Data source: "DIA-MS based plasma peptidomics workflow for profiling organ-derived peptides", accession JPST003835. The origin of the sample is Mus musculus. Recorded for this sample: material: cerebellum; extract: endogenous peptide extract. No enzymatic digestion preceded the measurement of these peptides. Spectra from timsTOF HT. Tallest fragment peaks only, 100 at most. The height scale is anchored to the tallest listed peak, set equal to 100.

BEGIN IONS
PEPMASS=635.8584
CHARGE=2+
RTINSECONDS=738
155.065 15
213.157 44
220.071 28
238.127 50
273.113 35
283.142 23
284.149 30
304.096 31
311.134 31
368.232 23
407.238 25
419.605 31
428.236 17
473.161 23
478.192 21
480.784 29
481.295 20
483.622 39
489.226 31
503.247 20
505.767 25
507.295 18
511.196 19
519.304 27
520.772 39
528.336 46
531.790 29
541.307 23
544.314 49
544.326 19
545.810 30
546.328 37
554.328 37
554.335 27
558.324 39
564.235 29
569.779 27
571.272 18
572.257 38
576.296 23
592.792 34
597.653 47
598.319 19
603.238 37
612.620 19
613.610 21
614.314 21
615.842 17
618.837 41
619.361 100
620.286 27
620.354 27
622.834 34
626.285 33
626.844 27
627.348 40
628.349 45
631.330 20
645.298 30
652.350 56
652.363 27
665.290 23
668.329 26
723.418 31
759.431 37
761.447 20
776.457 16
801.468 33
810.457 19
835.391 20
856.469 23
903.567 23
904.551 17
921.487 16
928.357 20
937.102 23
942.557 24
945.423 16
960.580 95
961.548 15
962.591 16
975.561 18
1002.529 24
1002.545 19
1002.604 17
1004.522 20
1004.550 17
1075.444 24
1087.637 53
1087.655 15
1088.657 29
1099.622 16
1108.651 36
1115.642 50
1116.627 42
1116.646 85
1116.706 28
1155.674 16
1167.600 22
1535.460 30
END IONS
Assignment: YFGKRPPGVLH
Probability: 0.99
Error: +3.2 ppm
Explained intensity: 21%
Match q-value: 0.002
Observed mass: 1269.702 Da
Order not fixed by the main ion series: K4-R5, P6-G8
Peaks accounted for: 283.142 a2, 311.134 b2, 368.232 y3, 480.784 y9++, 545.810 y10-NH3++, 554.328 y10++, 558.324 b10++, 619.361 y6, 626.844 p-H2O++, 627.348 p-NH3++, 652.350 b5, 903.567 y8, 960.580 y9, 1002.545 b9, 1115.642 b10